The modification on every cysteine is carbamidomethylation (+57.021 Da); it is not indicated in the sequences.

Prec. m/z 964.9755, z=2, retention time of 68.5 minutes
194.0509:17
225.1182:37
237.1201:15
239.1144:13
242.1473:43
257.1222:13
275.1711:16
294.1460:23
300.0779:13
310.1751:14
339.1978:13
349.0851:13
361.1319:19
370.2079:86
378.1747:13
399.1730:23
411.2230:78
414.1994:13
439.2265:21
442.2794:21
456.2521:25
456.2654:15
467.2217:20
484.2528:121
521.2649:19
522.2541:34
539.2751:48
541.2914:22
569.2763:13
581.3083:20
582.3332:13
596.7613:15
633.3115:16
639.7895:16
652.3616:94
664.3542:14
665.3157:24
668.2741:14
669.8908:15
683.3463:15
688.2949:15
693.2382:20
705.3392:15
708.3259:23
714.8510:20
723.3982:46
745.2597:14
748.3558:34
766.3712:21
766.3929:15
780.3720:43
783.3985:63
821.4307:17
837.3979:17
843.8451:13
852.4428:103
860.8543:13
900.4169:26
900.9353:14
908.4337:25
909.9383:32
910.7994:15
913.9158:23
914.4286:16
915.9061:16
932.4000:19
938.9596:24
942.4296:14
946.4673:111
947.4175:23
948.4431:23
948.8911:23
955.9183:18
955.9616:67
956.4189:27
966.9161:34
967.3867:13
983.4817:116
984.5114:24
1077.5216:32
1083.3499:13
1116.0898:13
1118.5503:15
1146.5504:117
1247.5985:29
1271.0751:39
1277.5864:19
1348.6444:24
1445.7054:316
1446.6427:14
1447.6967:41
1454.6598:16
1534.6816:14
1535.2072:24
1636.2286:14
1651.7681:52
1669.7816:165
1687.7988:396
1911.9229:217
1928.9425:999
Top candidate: LQQNPTTYMEALQTYK
ID confidence: near certain
Intensity explained: 69%
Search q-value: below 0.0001
Measured neutral mass: 1927.936 Da
Residues whose order the peaks leave open: Y15-K16
Fragment annotation: 242.1473 b2; 257.1222 int. QQ; 310.1751 y2; 370.2079 b3; 411.2230 y3; 414.1994 int. NPTT; 467.2217 b4-NH3; 484.2528 b4; 521.2649 y4-H2O; 522.2541 y4-NH3; 539.2751 y4; 581.3083 b5; 652.3616 y5; 664.3542 b6-H2O; 665.3157 b6-NH3; 714.8510 y12-NH3++; 723.3982 y6; 766.3712 b7-NH3; 780.3720 y13++; 783.3985 b7; 852.4428 y7; 908.4337 y15++; 946.4673 b8; 955.9616 parent-H2O++; 983.4817 y8; 1077.5216 b9; 1146.5504 y9; 1247.5985 y10; 1277.5864 b11; 1348.6444 y11; 1445.7054 y12; 1669.7816 y14-H2O; 1687.7988 y14; 1928.9425 parent

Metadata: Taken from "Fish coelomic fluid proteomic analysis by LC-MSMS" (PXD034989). The protease here was trypsin. Acquisition was done on timsTOF Pro.